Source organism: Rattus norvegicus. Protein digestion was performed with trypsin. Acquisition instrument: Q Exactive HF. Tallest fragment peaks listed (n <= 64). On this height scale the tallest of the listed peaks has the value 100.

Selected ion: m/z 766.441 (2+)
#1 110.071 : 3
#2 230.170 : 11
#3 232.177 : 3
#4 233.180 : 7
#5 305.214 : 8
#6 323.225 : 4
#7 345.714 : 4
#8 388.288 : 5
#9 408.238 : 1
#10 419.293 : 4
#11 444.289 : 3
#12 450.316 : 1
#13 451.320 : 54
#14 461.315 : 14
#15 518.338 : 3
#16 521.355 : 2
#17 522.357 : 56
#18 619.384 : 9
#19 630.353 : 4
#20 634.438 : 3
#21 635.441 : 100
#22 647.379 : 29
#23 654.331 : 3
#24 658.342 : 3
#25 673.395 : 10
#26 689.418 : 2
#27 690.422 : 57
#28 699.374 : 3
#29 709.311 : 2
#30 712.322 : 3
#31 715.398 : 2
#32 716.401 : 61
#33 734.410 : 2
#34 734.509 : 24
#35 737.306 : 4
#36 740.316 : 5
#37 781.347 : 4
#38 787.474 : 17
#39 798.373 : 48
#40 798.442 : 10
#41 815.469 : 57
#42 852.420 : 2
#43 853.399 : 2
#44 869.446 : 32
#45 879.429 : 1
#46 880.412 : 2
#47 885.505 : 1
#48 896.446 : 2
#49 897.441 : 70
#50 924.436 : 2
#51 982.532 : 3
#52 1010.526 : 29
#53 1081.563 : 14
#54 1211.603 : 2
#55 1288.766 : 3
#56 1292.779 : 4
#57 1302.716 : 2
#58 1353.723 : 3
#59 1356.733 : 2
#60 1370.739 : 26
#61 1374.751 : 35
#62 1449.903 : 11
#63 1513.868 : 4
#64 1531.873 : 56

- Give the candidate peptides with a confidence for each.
  1) [+304.2071]-RGEC[+47.9847]VLAK[+304.2071] [90%]

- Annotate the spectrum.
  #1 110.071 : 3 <none>
#2 230.170 : 11 <none>
#3 232.177 : 3 <none>
#4 233.180 : 7 <none>
#5 305.214 : 8 <whole tag>
#6 323.225 : 4 <none>
#7 345.714 : 4 <none>
#8 388.288 : 5 <none>
#9 408.238 : 1 <none>
#10 419.293 : 4 <none>
#11 444.289 : 3 <none>
#12 450.316 : 1 <none>
#13 451.320 : 54 <y1>
#14 461.315 : 14 <b1>
#15 518.338 : 3 <b2>
#16 521.355 : 2 <none>
#17 522.357 : 56 <y2>
#18 619.384 : 9 <a3>
#19 630.353 : 4 <b3-NH3>
#20 634.438 : 3 <none>
#21 635.441 : 100 <y3>
#22 647.379 : 29 <b3>
#23 654.331 : 3 <none>
#24 658.342 : 3 <none>
#25 673.395 : 10 <none>
#26 689.418 : 2 <none>
#27 690.422 : 57 <none>
#28 699.374 : 3 <none>
#29 709.311 : 2 <none>
#30 712.322 : 3 <none>
#31 715.398 : 2 <none>
#32 716.401 : 61 <none>
#33 734.410 : 2 <none>
#34 734.509 : 24 <y4>
#35 737.306 : 4 <none>
#36 740.316 : 5 <none>
#37 781.347 : 4 <b4-NH3>
#38 787.474 : 17 <none>
#39 798.373 : 48 <b4>
#40 798.442 : 10 <none>
#41 815.469 : 57 <none>
#42 852.420 : 2 <none>
#43 853.399 : 2 <none>
#44 869.446 : 32 <a5>
#45 879.429 : 1 <b5-H2O>
#46 880.412 : 2 <b5-NH3>
#47 885.505 : 1 <y5>
#48 896.446 : 2 <none>
#49 897.441 : 70 <b5>
#50 924.436 : 2 <none>
#51 982.532 : 3 <a6>
#52 1010.526 : 29 <b6>
#53 1081.563 : 14 <b7>
#54 1211.603 : 2 <none>
#55 1288.766 : 3 <none>
#56 1292.779 : 4 <none>
#57 1302.716 : 2 <none>
#58 1353.723 : 3 <none>
#59 1356.733 : 2 <none>
#60 1370.739 : 26 <none>
#61 1374.751 : 35 <none>
#62 1449.903 : 11 <none>
#63 1513.868 : 4 <none>
#64 1531.873 : 56 <p>

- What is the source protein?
  Gephyrin (Gphn, Q03555), residues 498 to 505.

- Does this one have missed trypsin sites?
  1 skipped, after R1.

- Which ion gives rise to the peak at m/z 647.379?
  What appears at m/z 647.379 is b3, namely the first 3 residues (RGE), charge 1+.